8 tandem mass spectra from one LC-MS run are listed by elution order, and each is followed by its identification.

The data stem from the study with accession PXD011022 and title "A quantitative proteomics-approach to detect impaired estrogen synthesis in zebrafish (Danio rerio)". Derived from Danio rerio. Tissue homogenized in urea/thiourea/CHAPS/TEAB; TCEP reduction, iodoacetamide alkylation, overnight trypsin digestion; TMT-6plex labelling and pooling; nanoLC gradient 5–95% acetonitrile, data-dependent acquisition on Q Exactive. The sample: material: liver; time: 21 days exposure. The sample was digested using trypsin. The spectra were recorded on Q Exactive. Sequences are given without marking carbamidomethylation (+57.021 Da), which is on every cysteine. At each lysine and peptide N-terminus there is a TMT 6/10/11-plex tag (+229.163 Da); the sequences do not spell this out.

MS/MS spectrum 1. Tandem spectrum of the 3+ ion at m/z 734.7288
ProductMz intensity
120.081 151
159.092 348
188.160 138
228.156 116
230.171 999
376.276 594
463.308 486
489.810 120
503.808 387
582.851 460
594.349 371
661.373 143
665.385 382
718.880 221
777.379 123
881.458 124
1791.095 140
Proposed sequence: KAFSNWEDTAMSK
ID confidence: secure
Taxon: Danio rerio
Annotation:
120.081  Imm-F
159.092  Imm-W
230.171  intact tag
376.276  y1
463.308  y2
503.808  b5++
594.349  y3
661.373  b7++
665.385  y4
718.880  b8++
881.458  y6

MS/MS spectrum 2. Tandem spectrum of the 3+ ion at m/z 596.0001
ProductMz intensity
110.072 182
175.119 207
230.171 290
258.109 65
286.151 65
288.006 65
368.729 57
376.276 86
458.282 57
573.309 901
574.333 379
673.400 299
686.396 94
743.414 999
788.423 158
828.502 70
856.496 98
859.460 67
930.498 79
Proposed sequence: EVDIGLAADVGTLQR
ID confidence: secure
Taxon: Danio rerio
Annotation:
175.119  y1
230.171  intact tag
258.109  int. AAD
286.151  y2-NH3
458.282  b2
573.309  b3
574.333  y5
673.400  y6
686.396  b4
743.414  b5
788.423  y7
828.502  a6
856.496  b6
859.460  y8
930.498  y9

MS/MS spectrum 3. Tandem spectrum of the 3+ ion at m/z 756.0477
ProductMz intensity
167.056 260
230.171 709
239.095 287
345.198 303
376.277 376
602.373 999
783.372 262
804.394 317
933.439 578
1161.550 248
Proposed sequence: GDVSTDEVECMLVPEK
ID confidence: probable
Taxon: Danio rerio
Annotation:
230.171  intact tag
376.277  y1
602.373  y3
804.394  b6
933.439  b7
1161.550  b9

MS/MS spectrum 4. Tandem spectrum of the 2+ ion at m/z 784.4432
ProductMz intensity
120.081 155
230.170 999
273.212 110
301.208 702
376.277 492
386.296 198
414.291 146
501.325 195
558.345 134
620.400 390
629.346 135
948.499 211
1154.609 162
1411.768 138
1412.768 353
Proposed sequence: AISGFQDMLK
ID confidence: secure
Taxon: Danio rerio
Annotation:
120.081  Imm-F
230.170  intact tag
273.212  a1
301.208  b1
376.277  y1
386.296  a2
414.291  b2
501.325  b3
558.345  b4
620.400  y3
948.499  b7
1154.609  y8

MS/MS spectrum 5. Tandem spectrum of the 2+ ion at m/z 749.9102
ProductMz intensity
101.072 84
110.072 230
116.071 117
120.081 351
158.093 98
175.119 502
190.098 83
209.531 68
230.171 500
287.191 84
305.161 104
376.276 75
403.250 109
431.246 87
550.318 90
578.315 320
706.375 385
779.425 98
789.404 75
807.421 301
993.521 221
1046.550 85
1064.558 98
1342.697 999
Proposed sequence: GGSFQTVSALFR
ID confidence: secure
Annotation:
101.072  Imm-Q
120.081  Imm-F
158.093  y1-NH3
175.119  y1
230.171  intact tag
287.191  b1
305.161  y2-NH3
403.250  a3
431.246  b3
550.318  a4
578.315  b4
706.375  b5
779.425  a6
789.404  b6-H2O
807.421  b6
993.521  b8
1046.550  b9-H2O
1064.558  b9

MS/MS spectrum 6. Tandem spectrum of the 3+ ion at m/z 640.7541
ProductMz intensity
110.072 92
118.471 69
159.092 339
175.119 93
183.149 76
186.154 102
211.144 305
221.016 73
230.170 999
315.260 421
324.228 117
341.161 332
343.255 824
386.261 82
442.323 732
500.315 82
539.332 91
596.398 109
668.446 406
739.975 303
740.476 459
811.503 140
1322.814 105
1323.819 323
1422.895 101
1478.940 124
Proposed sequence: LVPGWIKPIIIGR
ID confidence: probable
Taxon: Danio rerio
Annotation:
159.092  Imm-W
175.119  y1
183.149  int. PI-CO
211.144  int. PI
230.170  intact tag
315.260  a1
324.228  int. PII
341.161  int. PGW
343.255  b1
442.323  b2
596.398  b4
668.446  y6
739.975  y11++
740.476  y11++ 13C
811.503  int. PGWIK
1478.940  y11

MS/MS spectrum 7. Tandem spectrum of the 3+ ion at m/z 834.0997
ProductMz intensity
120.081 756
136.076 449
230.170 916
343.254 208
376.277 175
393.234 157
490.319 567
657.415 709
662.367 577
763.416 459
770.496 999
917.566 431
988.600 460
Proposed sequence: LLSNLFANYAGADSATGDGGK
ID confidence: probable
Taxon: Danio rerio
Annotation:
120.081  Imm-F
136.076  Imm-Y
230.170  intact tag
343.254  b1
376.277  y1
490.319  y3
657.415  b4
662.367  y5
763.416  y6
770.496  b5
917.566  b6
988.600  b7

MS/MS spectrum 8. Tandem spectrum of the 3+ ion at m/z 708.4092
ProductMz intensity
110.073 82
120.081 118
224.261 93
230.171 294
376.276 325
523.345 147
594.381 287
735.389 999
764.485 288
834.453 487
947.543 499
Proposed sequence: YGGLDVLINNAGIAFK
ID confidence: probable
Annotation:
120.081  Imm-F
230.171  intact tag
376.276  y1
523.345  y2
594.381  y3
735.389  b5
764.485  y5
834.453  b6
947.543  b7